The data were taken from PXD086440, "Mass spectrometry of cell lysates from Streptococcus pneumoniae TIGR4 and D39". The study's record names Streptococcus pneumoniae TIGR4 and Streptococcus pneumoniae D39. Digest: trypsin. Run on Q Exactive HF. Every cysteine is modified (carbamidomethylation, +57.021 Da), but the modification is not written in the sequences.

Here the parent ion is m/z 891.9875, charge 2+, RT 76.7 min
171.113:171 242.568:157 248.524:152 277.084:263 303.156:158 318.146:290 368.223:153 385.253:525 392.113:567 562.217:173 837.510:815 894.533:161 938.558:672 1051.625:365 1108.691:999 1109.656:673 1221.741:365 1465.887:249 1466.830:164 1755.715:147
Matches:
#1 AVM[+15.9949]EDLGITPIIEPIR - 90%
Molecular formula: C79H135N19O25S | Mass error: +0.4 ppm | Matched intensity: 66% | Cleavages seen: 8 of 15 | From protein: Peptidase T (pepT, Q04KS5) | Residues the ladder does not order: A1-V2, E4-D5, P10-E13, P14-R16
Explained peaks: 385.253 [y3], 837.510 [y7], 938.558 [y8], 1051.625 [y9], 1108.691 [y10], 1221.741 [y11], 171.113 [b2], 318.146 [b3], 562.217 [b5], 368.223 [y3-NH3], 277.084 [int M[+15.9949]E]